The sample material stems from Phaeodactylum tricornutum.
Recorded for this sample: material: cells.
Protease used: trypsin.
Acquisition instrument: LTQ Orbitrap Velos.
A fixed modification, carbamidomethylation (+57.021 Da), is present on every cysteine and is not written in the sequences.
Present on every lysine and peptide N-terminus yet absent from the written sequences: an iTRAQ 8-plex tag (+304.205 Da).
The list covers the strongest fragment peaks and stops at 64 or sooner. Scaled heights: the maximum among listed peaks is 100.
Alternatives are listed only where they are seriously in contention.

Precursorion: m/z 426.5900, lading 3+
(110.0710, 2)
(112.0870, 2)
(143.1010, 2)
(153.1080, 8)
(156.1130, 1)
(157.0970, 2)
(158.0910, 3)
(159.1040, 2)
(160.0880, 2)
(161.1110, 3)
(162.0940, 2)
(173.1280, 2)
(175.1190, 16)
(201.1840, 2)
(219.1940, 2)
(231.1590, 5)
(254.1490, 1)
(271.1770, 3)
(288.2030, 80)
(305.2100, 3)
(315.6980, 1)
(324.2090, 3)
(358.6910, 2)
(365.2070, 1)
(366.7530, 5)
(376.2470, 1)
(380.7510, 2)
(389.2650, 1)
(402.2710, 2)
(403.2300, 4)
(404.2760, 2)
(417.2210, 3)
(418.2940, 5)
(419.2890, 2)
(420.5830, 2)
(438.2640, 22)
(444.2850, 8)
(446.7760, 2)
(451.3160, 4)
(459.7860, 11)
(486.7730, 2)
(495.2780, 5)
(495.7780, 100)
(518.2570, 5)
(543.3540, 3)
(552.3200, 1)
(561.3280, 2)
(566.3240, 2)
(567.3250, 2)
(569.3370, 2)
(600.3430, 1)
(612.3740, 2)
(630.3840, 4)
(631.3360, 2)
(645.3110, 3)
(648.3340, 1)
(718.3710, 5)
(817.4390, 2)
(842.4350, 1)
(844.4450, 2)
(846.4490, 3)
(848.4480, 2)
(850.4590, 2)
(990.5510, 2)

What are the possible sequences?
1. RVSIDDIR (99%)

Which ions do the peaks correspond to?
imm(R-17) 112.0870
y1-17 158.0910
y1 175.1190
b1^2+ 231.1590
y2-17 271.1770
y2 288.2030
cleaved tag 305.2100
b3-17^2+ 315.6980
b3^2+ 324.2090
b4^2+ 380.7510
y3 403.2300
precursor-18^3+ 420.5830
b5^2+ 438.2640
b6-18^2+ 486.7730
b6^2+ 495.7780
y4 518.2570
b2-17 543.3540
b7^2+ 552.3200
b3-17 630.3840
y5 631.3360
y6 718.3710
y7 817.4390
b6 990.5510

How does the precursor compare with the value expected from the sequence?
That is an error of +5.9 ppm, since the calculated m/z is 426.5875.